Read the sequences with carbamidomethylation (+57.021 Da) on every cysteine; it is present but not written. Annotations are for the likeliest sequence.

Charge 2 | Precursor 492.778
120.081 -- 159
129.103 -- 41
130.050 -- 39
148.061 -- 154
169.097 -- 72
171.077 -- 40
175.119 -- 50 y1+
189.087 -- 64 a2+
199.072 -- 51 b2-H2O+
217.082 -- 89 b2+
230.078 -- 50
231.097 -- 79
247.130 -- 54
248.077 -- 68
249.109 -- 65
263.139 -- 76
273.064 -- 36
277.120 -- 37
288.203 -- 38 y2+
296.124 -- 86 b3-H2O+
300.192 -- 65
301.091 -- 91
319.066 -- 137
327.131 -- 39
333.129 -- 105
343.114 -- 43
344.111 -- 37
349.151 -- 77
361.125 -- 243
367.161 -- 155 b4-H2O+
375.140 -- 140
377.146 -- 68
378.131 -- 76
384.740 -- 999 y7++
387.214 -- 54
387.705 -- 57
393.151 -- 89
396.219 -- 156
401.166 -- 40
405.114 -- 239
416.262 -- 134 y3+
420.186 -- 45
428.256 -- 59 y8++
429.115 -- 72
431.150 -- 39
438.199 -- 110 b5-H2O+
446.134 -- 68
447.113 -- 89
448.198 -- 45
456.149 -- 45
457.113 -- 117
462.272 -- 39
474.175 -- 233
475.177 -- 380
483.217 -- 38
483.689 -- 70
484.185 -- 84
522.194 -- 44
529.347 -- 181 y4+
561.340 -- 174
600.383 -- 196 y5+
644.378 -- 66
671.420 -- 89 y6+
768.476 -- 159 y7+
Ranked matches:
1. ESPAALQLR [0.99]
Mods: none | Theoretical neutral mass: 983.5400 Da | Explained intensity: 36% | Backbone bonds with an ion: 8 of 8

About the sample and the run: The sample was taken from Homo sapiens. Protease: none. Method used for fragmentation: HCD.